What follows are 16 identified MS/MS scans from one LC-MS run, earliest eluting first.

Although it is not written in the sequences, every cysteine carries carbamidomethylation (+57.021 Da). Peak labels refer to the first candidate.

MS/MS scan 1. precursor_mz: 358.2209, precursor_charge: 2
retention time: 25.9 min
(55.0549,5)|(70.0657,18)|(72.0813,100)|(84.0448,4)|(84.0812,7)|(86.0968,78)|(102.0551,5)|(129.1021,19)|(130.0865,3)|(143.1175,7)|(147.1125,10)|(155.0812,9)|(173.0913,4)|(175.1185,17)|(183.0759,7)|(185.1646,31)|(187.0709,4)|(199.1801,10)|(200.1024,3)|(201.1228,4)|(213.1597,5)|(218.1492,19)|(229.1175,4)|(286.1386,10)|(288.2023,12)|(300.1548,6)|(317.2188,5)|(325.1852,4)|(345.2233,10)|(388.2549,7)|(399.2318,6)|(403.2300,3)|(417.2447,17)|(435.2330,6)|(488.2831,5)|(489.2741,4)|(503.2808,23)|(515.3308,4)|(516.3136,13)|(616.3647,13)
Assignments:
| m/z | ion |
|---|---|
| 72.0813 | V immonium |
| 84.0812 | K-NH3 immonium |
| 86.0968 | L/I immonium |
| 129.1021 | y1-H2O |
| 130.0865 | y1-NH3 |
| 147.1125 | y1 |
| 185.1646 | a2 |
| 187.0709 | int(DA) |
| 201.1228 | y2-NH3 |
| 213.1597 | b2 |
| 218.1492 | y2 |
| 229.1175 | int(LD) |
| 286.1386 | int(DAV) |
| 300.1548 | int(LDA) |
| 317.2188 | y3 |
| 388.2549 | y4 |
| 503.2808 | y5 |
| 616.3647 | y6 |
Candidate: VLDAVAK (prob. 99%)
PTMs: none
Explained intensity: 67%
Protein match: Peptidyl-prolyl cis-trans isomerase B (Cyclophilin B) (RAM_26915, A0A9R0UAP2)
Neutral mass: 714.427 Da
Residues the ladder does not order: none

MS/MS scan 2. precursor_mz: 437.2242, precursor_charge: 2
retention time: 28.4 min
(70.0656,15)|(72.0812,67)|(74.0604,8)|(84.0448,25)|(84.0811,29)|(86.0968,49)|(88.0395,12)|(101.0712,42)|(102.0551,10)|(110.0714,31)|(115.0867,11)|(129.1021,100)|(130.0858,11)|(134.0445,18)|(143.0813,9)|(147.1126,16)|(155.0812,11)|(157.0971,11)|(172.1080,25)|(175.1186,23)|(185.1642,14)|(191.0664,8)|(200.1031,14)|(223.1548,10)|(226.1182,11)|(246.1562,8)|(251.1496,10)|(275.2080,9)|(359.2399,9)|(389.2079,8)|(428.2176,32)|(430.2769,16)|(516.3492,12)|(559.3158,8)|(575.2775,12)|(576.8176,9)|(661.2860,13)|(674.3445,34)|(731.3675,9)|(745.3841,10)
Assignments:
| m/z | ion |
|---|---|
| 84.0448 | E-H2O immonium |
| 86.0968 | L/I immonium |
| 88.0395 | D immonium |
| 101.0712 | a1 |
| 102.0551 | E immonium |
| 172.1080 | a2 |
| 175.1186 | y1 |
| 200.1031 | b2 |
| 246.1562 | y2 |
| 359.2399 | y3 |
| 428.2176 | precursor-H2O++ |
| 430.2769 | y4 |
| 559.3158 | y5 |
| 674.3445 | y6 |
| 745.3841 | y7 |
Candidate: QADEALAR (prob. 99%)
PTMs: none
Explained intensity: 41%
Protein match: Uncharacterized protein (RAM_01190, A0A9R0NQF1)
Neutral mass: 872.434 Da
Residues the ladder does not order: none

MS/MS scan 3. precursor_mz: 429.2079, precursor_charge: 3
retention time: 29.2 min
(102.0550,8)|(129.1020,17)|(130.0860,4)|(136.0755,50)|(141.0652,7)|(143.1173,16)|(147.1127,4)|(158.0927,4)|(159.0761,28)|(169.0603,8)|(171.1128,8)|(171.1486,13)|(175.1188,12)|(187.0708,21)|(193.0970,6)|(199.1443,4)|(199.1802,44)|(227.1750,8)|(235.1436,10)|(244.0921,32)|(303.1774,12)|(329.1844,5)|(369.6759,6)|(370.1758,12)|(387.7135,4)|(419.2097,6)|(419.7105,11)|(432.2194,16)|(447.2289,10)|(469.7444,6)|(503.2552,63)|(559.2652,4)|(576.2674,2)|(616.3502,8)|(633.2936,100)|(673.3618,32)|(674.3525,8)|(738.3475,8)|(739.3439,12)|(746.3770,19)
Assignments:
| m/z | ion |
|---|---|
| 102.0550 | a1 |
| 129.1020 | y1-H2O |
| 130.0860 | y1-NH3 |
| 136.0755 | Y immonium |
| 147.1127 | y1 |
| 159.0761 | a2 |
| 169.0603 | b2-H2O |
| 187.0708 | b2 |
| 369.6759 | y6++ |
| 419.2097 | y7++ |
| 738.3475 | y6 |
Candidate: EGYVVSDKM[Oxidation]NK (prob. 90%)
PTMs: oxidation on M9
Explained intensity: 25%
Protein match: Small ribosomal subunit protein uS17 (rpsQ, A0A9R0U646)
Neutral mass: 1284.602 Da
Residues the ladder does not order: E1-G2, Y3-V4, S6-N10

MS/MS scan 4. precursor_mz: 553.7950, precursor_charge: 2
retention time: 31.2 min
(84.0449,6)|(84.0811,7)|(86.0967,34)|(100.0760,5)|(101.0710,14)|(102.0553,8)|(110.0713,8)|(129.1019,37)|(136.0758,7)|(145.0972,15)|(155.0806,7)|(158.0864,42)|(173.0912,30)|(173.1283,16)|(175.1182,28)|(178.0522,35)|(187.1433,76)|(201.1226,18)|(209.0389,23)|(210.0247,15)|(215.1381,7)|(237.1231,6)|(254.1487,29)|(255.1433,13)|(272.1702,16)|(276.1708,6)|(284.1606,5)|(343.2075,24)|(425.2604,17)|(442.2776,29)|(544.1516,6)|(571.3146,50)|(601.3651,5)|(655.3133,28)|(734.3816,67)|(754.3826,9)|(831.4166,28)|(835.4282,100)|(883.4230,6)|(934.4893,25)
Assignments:
| m/z | ion |
|---|---|
| 84.0449 | E-H2O immonium |
| 102.0553 | E immonium |
| 136.0758 | Y immonium |
| 145.0972 | a2 |
| 155.0806 | b2-H2O |
| 173.0912 | b2 |
| 173.1283 | int(TV-CO) |
| 175.1182 | y1 |
| 201.1226 | int(TV) |
| 254.1487 | b3-H2O |
| 255.1433 | y2-NH3 |
| 272.1702 | y2 |
| 343.2075 | y3 |
| 442.2776 | y4 |
| 571.3146 | y5 |
| 734.3816 | y6 |
| 934.4893 | y8 |
Candidate: ATVTYEVAPR (prob. 99%)
PTMs: none
Explained intensity: 43%
Protein match: Aldose 1-epimerase (RAM_43300, A0A9R0P693)
Neutral mass: 1105.575 Da
Residues the ladder does not order: A1-T2, V3-T4
Looks chimeric with: TLESDDDEVDDIHR, charge 3, m/z 553.58; its peaks: b2 215.1381, y3 425.2604, y5 655.3133, y6 754.3826, y7 883.4230

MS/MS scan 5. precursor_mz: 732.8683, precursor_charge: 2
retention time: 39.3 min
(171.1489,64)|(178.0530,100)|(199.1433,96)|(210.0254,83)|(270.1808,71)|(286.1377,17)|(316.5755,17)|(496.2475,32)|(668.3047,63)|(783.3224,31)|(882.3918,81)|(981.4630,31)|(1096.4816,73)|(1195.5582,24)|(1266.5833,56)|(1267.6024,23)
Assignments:
| m/z | ion |
|---|---|
| 171.1489 | a2 |
| 199.1433 | b2 |
| 270.1808 | b3 |
| 286.1377 | int(AVD) |
| 496.2475 | y4 |
| 668.3047 | y6 |
| 783.3224 | y7 |
| 882.3918 | y8 |
| 981.4630 | y9 |
| 1096.4816 | y10 |
| 1195.5582 | y11 |
| 1266.5833 | y12 |
Candidate: VVAVDVVDGDTGYR (prob. 99%)
PTMs: none
Explained intensity: 74%
Protein match: RHS repeat-containing protein (RAM_26660, A0A9R0UAD3)
Neutral mass: 1463.722 Da
Residues the ladder does not order: G9-D10, T11-R14

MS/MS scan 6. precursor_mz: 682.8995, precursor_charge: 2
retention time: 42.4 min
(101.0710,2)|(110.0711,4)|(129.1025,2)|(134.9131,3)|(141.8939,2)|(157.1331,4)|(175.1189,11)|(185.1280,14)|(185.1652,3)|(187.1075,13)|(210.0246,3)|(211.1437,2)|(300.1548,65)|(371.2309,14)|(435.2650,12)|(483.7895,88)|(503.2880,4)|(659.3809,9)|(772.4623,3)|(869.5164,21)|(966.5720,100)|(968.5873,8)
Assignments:
| m/z | ion |
|---|---|
| 101.0710 | Q immonium |
| 157.1331 | a2 |
| 175.1189 | y1 |
| 185.1280 | b2 |
| 211.1437 | int(PL) |
| 300.1548 | b3 |
| 371.2309 | int(LGVT) |
| 435.2650 | y8++ |
| 483.7895 | y9++ |
| 503.2880 | y4 |
| 659.3809 | y6 |
| 772.4623 | y7 |
| 869.5164 | y8 |
| 966.5720 | y9 |
Candidate: IADVPPLGVTVQR (prob. 99%)
PTMs: none
Explained intensity: 90%
Protein match: Myo-inositol-1-phosphate synthase (RAM_47610, A0A9R0P9B6)
Neutral mass: 1363.784 Da
Residues the ladder does not order: I1-A2, G8-V9, T10-Q12

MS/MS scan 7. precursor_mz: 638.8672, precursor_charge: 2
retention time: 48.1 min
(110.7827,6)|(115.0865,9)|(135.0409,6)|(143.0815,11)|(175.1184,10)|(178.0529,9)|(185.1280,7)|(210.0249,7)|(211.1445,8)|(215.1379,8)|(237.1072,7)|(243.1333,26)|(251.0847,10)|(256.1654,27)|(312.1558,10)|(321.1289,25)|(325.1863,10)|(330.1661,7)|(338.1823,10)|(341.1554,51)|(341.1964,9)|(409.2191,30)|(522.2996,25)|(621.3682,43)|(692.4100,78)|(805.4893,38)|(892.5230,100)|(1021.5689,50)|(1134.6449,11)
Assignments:
| m/z | ion |
|---|---|
| 115.0865 | a2 |
| 143.0815 | b2 |
| 175.1184 | y1 |
| 185.1280 | int(AL) |
| 215.1379 | int(LE-CO) |
| 243.1333 | int(LE) |
| 256.1654 | b3 |
| 312.1558 | int(LES-H2O) |
| 330.1661 | int(LES) |
| 338.1823 | y2 |
| 409.2191 | y3 |
| 522.2996 | y4 |
| 621.3682 | y5 |
| 692.4100 | y6 |
| 805.4893 | y7 |
| 892.5230 | y8 |
| 1021.5689 | y9 |
| 1134.6449 | y10 |
Candidate: AALESLAVIAYR (prob. 99%)
PTMs: none
Explained intensity: 77%
Protein match: Segregation and condensation protein B (RAM_30805, A0A9R0UBB0)
Neutral mass: 1275.720 Da
Residues the ladder does not order: none

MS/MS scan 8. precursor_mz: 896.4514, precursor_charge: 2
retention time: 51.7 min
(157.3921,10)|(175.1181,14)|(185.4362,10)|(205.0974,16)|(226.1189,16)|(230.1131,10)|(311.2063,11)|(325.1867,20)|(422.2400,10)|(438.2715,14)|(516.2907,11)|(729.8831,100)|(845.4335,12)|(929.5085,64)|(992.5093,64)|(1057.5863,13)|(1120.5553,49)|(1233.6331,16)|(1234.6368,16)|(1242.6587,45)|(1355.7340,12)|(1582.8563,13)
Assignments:
| m/z | ion |
|---|---|
| 175.1181 | y1 |
| 205.0974 | b2 |
| 226.1189 | int(PGA) |
| 729.8831 | y13++ |
| 845.4335 | y7 |
| 992.5093 | y8 |
| 1120.5553 | y9 |
| 1233.6331 | y10 |
| 1234.6368 | y10 isotope |
Candidate: FGEPGALQFDDVELVR (prob. 90%)
PTMs: none
Explained intensity: 55%
Protein match: Coproporphyrinogen III oxidase (RAM_13440, A0A9R0NV18)
Neutral mass: 1790.888 Da
Residues the ladder does not order: F1-G2, P4-A6, D10-V15

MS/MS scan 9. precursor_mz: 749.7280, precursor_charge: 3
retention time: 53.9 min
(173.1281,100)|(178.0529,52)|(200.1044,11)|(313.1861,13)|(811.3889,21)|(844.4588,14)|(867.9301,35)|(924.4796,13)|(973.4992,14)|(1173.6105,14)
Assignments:
| m/z | ion |
|---|---|
| 173.1281 | a2 |
| 313.1861 | int(IGAA) |
| 811.3889 | y14++ |
| 844.4588 | y7 |
| 867.9301 | y15++ |
| 924.4796 | y16++ |
| 973.4992 | y8 |
| 1173.6105 | y10 |
Candidate: SIGAAILGDFESIEEGQQVKR (prob. 90%)
PTMs: none
Explained intensity: 78%
Protein match: ATP synthase subunit alpha (atpA, A0A9R0P570)
Neutral mass: 2246.162 Da
Residues the ladder does not order: S1-A5, G8-E11, S12-I13, E15-R21

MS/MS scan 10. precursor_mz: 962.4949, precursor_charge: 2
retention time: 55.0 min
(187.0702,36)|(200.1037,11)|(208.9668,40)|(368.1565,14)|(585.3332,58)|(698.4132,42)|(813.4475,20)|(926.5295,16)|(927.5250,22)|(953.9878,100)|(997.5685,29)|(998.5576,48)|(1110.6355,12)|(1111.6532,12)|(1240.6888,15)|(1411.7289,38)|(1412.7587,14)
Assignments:
| m/z | ion |
|---|---|
| 187.0702 | int(GE) |
| 200.1037 | b2 |
| 368.1565 | b4-H2O |
| 585.3332 | y5 |
| 698.4132 | y6 |
| 813.4475 | y7 |
| 926.5295 | y8 |
| 953.9878 | precursor-NH3++ |
| 997.5685 | y9 |
| 1110.6355 | y10 |
Candidate: QAGEQGGGEIALDLPALER (prob. 90%)
PTMs: none
Explained intensity: 64%
Protein match: XRE family transcriptional regulator (RAM_39505, A0A9R0P4T2)
Neutral mass: 1922.975 Da
Residues the ladder does not order: Q1-A2, G3-E9, P15-R19

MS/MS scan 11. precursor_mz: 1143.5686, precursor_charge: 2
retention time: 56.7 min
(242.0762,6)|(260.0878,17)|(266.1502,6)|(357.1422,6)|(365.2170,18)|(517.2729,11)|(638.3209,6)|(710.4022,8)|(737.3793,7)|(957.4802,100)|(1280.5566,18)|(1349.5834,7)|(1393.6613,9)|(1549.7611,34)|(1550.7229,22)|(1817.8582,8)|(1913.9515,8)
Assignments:
| m/z | ion |
|---|---|
| 242.0762 | b3-H2O |
| 260.0878 | b3 |
| 266.1502 | int(PPA) |
| 365.2170 | int(PPAV) |
| 517.2729 | y5 |
| 638.3209 | b7 |
| 737.3793 | b8 |
| 957.4802 | y19++ |
| 1280.5566 | y12 |
| 1393.6613 | y13 |
| 1549.7611 | y15 |
| 1913.9515 | y19 |
Candidate: GSDLPPAVGVLVEFTGDDAEAAR (prob. 90%)
PTMs: none
Explained intensity: 82%
Protein match: Elongation factor Ts (tsf, A0A9R0NTU0)
Neutral mass: 2285.123 Da
Residues the ladder does not order: G1-D3, P5-A7, G9-V10, V12-D18, A19-R23

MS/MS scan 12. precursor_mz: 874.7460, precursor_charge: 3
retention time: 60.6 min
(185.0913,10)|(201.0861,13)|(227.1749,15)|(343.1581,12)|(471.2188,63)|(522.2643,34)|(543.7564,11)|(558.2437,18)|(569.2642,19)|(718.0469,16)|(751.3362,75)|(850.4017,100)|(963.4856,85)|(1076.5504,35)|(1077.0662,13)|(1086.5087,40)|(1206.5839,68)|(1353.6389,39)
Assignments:
| m/z | ion |
|---|---|
| 185.0913 | int(SP) |
| 201.0861 | int(AE) |
| 343.1581 | int(PSSA) |
| 471.2188 | int(PSSAQ) |
| 522.2643 | y4 |
| 569.2642 | int(PTQNQ) |
| 751.3362 | y6 |
| 850.4017 | y7 |
| 963.4856 | y8 |
| 1206.5839 | y10 |
Candidate: [Acetyl]-TSPSSAQPTQNQFGWLVNDFAER (prob. 90%)
PTMs: acetylation on the N-terminus
Explained intensity: 72%
Protein match: Roadblock/LC7 family protein (RAM_12670, A0A9R0U7U3)
Neutral mass: 2621.216 Da
Residues the ladder does not order: T1-F13, G14-W15, N18-D19, F20-R23

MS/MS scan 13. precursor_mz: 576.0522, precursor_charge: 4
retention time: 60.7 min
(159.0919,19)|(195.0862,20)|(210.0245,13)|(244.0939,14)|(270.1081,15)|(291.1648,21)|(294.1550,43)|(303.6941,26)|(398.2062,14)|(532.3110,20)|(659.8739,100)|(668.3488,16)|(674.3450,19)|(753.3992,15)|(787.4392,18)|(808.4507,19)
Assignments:
| m/z | ion |
|---|---|
| 195.0862 | b2 |
| 244.0939 | int(NE) |
| 270.1081 | int(PGD) |
| 291.1648 | y3 |
| 294.1550 | b3 |
| 532.3110 | y5 |
| 659.8739 | y12++ |
| 668.3488 | b6 |
| 674.3450 | int(PGDKLY) |
| 808.4507 | y7 |
Candidate: GHVIFNEGEPGDKLYIIQSGK (prob. 90%)
PTMs: none
Explained intensity: 73%
Protein match: CRP-like cAMP-activated global transcriptional regulator (RAM_45315, A0A9R0P7B9)
Neutral mass: 2300.180 Da
Residues the ladder does not order: G1-H2, I4-N6, E7-E9, P10-L14, Y15-I16, I17-Q18, S19-K21

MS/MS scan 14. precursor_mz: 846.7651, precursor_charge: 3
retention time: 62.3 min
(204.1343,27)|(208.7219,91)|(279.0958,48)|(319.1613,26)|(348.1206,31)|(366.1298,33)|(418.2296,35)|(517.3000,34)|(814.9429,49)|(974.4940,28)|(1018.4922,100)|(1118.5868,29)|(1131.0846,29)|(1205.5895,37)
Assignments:
| m/z | ion |
|---|---|
| 204.1343 | y2 |
| 279.0958 | b2 |
| 319.1613 | y3 |
| 348.1206 | b3-H2O |
| 366.1298 | b3 |
| 418.2296 | y4 |
| 517.3000 | y5 |
Candidate: YDSILGRFPGEVSVSDEGIVVDGK (prob. 90%)
PTMs: none
Explained intensity: 39%
Protein match: Glyceraldehyde-3-phosphate dehydrogenase (RAM_14220, A0A9R0NVE4)
Neutral mass: 2537.273 Da
Residues the ladder does not order: Y1-D2, I4-I19, G23-K24

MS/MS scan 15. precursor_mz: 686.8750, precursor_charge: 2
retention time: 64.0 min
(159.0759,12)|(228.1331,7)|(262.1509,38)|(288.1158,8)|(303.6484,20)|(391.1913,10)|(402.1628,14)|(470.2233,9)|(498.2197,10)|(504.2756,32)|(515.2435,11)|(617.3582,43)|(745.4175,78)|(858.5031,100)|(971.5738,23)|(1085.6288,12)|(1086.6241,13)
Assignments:
| m/z | ion |
|---|---|
| 159.0759 | b2 |
| 228.1331 | int(NL) |
| 262.1509 | y2 |
| 288.1158 | b3 |
| 391.1913 | y3 |
| 402.1628 | b4 |
| 498.2197 | b5-NH3 |
| 504.2756 | y4 |
| 515.2435 | b5 |
| 617.3582 | y5 |
| 745.4175 | y6 |
| 858.5031 | y7 |
| 971.5738 | y8 |
| 1085.6288 | y9 |
| 1086.6241 | y9 isotope |
Candidate: TGENLLQILESR (prob. 99%)
PTMs: none
Explained intensity: 94%
Protein match: Small ribosomal subunit protein uS4 (rpsD, A0A9R0NRC1)
Neutral mass: 1371.735 Da
Residues the ladder does not order: T1-G2, S11-R12

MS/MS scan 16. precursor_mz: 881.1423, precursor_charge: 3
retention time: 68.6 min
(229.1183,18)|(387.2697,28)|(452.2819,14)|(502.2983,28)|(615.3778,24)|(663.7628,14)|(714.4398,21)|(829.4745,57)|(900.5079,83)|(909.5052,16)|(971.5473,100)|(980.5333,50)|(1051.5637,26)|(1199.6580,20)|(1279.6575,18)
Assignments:
| m/z | ion |
|---|---|
| 229.1183 | int(LD) |
| 387.2697 | y3 |
| 452.2819 | b5 |
| 502.2983 | y4 |
| 615.3778 | y5 |
| 714.4398 | y6 |
| 829.4745 | y7 |
| 900.5079 | y8 |
| 909.5052 | b10 |
| 971.5473 | y9 |
| 980.5333 | b11 |
| 1051.5637 | b12 |
| 1199.6580 | y11 |
Candidate: GPALLLSDAAAALDYDIAADVLDVLR (prob. 90%)
PTMs: none
Explained intensity: 94%
Protein match: tRNA adenosine deaminase-associated protein (RAM_45975, A0A9R0P7I3)
Neutral mass: 2640.405 Da
Residues the ladder does not order: G1-L5, L6-A10, L13-Y15, D16-I17, V24-R26

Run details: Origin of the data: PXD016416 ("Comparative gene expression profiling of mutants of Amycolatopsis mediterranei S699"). Organism(s): Amycolatopsis mediterranei S699. Proteome profiling compares wild type Amycolatopsis mediterranei S699 with the mutant DCO#34, which produces 24-desmethylrifamycin B, at 42 h and 96 h of growth to study how rifamycin and its analog are made. A strain that does not produce the analog serves as negative control. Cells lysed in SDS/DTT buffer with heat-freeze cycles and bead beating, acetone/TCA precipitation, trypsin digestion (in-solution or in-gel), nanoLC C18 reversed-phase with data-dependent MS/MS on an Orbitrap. Conditions of this sample: material: cells. The protein sample was treated with trypsin for digestion. What were the spectra measured on? Q Exactive.